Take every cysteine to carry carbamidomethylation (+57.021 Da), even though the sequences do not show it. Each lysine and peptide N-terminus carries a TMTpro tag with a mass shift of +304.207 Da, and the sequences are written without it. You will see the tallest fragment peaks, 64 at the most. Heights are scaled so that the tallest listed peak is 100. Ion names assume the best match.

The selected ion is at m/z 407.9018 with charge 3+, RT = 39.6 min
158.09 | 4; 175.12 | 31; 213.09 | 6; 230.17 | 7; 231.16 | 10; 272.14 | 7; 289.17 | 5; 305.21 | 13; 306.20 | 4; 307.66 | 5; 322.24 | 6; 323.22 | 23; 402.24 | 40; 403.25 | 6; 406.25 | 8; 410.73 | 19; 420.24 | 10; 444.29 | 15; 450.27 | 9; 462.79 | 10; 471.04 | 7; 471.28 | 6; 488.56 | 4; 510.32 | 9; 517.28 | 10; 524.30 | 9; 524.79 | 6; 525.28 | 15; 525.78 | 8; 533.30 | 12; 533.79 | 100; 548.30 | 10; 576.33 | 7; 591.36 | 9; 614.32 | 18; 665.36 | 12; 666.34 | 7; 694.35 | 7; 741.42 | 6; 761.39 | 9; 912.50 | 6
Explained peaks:
* 158.09 = y(1)-NH3
* 175.12 = y(1)
* 231.16 = b(1)++
* 272.14 = y(2)-NH3
* 305.21 = whole tag
* 307.66 = y(5)++
* 402.24 = y(3)
* 410.73 = b(4)++
* 517.28 = y(4)
* 524.30 = b(6)++
* 591.36 = b(2)-NH3
* 614.32 = y(5)
* 761.39 = y(6)
Proposed peptides:
#1 RFPDLNR (prob. 99%)
Modified residues: only the fixed ones
Calculated mass: 1220.6950 Da
Mass error: -9.4 ppm
Matched intensity: 36%
Precursor neutral mass: 1220.684 Da
Residues the ladder does not order: L5-N6

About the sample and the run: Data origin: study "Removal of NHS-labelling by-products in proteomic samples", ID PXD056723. Species in the dataset: Homo sapiens and Bos taurus. Conditions of this sample: strain: Expi293; material: cell line tryptic peptides; treatment: Tris quench. The proteins underwent trypsin digestion. Mass spectrometer Orbitrap Ascend, fragmentation HCD.